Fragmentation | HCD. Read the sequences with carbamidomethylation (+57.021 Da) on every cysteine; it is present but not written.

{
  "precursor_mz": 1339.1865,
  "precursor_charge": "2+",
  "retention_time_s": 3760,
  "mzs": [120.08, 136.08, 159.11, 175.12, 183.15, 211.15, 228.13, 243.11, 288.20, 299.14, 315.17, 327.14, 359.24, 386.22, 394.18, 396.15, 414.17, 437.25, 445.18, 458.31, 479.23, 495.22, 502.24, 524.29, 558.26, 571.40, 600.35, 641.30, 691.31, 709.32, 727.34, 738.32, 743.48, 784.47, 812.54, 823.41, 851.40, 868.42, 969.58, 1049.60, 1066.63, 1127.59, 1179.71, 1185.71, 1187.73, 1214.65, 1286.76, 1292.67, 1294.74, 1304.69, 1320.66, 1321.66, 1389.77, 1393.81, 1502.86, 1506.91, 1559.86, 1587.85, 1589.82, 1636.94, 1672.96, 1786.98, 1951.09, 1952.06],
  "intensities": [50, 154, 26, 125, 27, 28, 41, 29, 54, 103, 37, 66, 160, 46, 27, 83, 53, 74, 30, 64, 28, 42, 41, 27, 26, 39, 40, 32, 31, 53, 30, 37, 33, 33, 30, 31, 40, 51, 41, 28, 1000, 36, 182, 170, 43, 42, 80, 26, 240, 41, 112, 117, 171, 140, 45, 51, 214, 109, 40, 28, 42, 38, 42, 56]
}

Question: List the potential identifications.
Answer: FYTESVWEELVDLPPETVLAALR
Probability: 0.90

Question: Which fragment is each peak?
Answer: {"imm F": 120.08, "imm Y": 136.08, "y1": 175.12, "int LP-CO": 183.15, "int LP": 211.15, "y2": 288.20, "y3": 359.24, "b3-H2O": 394.18, "int WEE": 445.18, "int ESVW": 502.24, "int WEEL": 558.26, "b6-H2O": 709.32, "b6": 727.34, "y7": 743.48, "y9": 969.58, "y10-NH3": 1049.60, "y10": 1066.63, "y11": 1179.71, "y12": 1294.74, "y13": 1393.81}

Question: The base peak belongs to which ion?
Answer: m/z 1066.63 is identified as y10, representing the last 10 residues (PPETVLAALR), charge 1+.

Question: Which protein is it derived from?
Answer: Probable methyltransferase-like protein 25 (METTL25, Q8N6Q8), residues 41 to 63.

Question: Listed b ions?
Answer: b6.